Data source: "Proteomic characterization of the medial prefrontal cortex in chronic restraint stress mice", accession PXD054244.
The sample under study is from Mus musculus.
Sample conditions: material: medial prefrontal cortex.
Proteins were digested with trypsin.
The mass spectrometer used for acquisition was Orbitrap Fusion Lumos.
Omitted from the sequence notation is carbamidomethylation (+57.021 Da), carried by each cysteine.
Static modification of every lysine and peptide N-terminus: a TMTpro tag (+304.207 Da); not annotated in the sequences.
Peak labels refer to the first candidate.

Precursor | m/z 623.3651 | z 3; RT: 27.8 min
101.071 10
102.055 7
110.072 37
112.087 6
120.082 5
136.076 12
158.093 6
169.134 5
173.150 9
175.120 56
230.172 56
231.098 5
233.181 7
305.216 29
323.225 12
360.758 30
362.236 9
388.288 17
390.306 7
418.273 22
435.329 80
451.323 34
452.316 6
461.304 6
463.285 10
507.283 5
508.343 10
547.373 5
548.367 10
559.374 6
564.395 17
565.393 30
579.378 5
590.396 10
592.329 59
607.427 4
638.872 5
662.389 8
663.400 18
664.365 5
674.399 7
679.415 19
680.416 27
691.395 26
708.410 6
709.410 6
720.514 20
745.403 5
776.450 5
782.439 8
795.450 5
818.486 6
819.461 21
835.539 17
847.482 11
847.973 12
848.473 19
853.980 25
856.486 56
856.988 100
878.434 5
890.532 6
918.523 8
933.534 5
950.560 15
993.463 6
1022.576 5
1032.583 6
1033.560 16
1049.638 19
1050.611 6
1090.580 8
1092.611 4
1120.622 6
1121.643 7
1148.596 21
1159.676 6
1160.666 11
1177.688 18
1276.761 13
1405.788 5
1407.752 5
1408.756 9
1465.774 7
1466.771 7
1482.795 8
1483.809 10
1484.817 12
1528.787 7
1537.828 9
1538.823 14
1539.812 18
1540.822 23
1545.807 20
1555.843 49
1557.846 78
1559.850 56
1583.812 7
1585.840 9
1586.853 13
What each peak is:
y1	175.12
y2	607.43
y3	720.51
y3²⁺	360.76
y4	835.54
y4²⁺	418.27
y5	950.56
y6	1049.64
y7	1177.69
y8	1276.76
y8²⁺	638.87
y9	1405.79
b1	362.24
b2	463.29
b3	592.33
b4	691.40
b5	819.46
b6	918.52
b7	1033.56
b8	1148.60
b10²⁺	847.48
y1-NH3	158.09
y2-NH3	590.40
y5-NH3	933.53
y6-NH3	1032.58
y7-H2O	1159.68
y7-NH3	1160.67
y10-NH3²⁺	745.40
a4	663.40
a6	890.53
int. DDIK	776.45
immonium Q	101.07
immonium E	102.06
immonium R-NH3	112.09
cleaved tag	305.22
Assignment: GTEVQVDDIKR
Confidence: 99%
Molecular formula: C68[13C]14H140N18[15N]4O26; Explained intensity: 33%; Cleavages seen: 10 of 10; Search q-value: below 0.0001; Observed mass: 1867.073 Da